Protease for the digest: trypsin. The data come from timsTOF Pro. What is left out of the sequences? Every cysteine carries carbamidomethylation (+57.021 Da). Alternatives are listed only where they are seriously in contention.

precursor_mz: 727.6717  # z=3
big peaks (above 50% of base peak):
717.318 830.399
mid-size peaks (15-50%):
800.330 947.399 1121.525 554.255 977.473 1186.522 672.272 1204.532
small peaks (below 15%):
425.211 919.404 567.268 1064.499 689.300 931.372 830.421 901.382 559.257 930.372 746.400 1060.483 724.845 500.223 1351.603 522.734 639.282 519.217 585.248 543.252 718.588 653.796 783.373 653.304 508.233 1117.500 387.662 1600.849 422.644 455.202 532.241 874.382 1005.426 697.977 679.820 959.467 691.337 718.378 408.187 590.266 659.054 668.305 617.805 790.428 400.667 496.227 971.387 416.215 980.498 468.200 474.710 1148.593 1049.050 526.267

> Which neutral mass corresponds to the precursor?
2179.993 Da, obtained as 3 × (m/z − 1.00728).

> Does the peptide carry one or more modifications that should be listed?
Negative.

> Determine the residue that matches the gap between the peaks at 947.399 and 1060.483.
For a gap of 113.084, the match is leucine or isoleucine (L/I), with residue mass 113.084.

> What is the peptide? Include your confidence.
YAQHGDQFLGSFLYEYSR - 0.99

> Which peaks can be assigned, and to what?
400.667 b7^2+, 408.187 y3-NH3, 425.211 y3, 500.223 b4, 554.255 y4, 559.257 b10^2+, 617.805 y10^2+, 672.272 b6, 691.337 y11^2+, 717.318 y5, 800.330 b7, 830.399 y6, 919.404 a8, 930.372 b8-NH3, 947.399 b8, 959.467 y7-H2O, 977.473 y7, 1060.483 b9, 1064.499 y8, 1117.500 b10, 1121.525 y9, 1186.522 b11-H2O, 1204.532 b11, 1351.603 b12

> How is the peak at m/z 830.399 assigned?
The signal at m/z 830.399 corresponds to y6, namely the last 6 residues (LYEYSR), charge 1+.

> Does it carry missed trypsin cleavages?
No, none.

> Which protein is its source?
Serum albumin 2 (EOD39_11471, A0A662YVA5, Acipenser ruthenus), residues 383 to 400.